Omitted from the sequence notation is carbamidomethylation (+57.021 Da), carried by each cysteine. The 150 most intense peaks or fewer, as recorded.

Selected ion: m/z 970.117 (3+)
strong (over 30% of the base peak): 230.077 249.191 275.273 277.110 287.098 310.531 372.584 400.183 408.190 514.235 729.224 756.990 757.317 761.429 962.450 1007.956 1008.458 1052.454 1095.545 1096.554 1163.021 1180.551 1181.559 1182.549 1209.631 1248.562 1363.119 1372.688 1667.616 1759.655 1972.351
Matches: {"AINDGLFYYEQDLWKGEETVECTK": "toss-up, 60%"}
Observed mass: 2907.329 Da
Peak identities:
| m/z | ion |
|---|---|
| 408.190 | y3 |
| 1052.454 | y9 |
| 1180.551 | y10 |
| 1007.956 | y16²⁺ |
| 1163.021 | y18²⁺ |
| 287.098 | int. NDG |
| 400.183 | int. INDG |
| 1008.458 | y16²⁺ 13C |
| 1181.559 | y10 13C |

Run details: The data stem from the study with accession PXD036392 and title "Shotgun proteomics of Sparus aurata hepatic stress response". The origin of the sample is Sparus aurata. Conditions of this sample: material: liver; trial: overcrowding; time: 54 days. The digestion used trypsin. The instrument used was Q Exactive.